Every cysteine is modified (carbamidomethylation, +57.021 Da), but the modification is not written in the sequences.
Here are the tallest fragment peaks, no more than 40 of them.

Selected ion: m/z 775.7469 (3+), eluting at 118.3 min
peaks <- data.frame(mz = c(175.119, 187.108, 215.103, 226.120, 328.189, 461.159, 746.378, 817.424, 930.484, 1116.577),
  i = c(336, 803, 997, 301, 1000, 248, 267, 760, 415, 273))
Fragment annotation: 175.119 is y1, 746.378 is y6, 817.424 is y7, 930.484 is y8, 1116.577 is y9, 215.103 is b2, 328.189 is b3, 187.108 is a2
Ranked matches:
  DVIILNDAVGGAAWLANESLQR	90%
Mods: none
Chemical formula: C102H165N29O33
Precursor mass error: +2.8 ppm
Bond coverage: 7 of 21
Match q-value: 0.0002
Measured neutral mass: 2324.219 Da
Residues whose order the peaks leave open: D1-V2, I4-A13, N17-Q21

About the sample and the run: The material is from Microbacterium sp. The sample: strain: HG3. Digestion protease: trypsin. The peptides were measured on Q Exactive HF.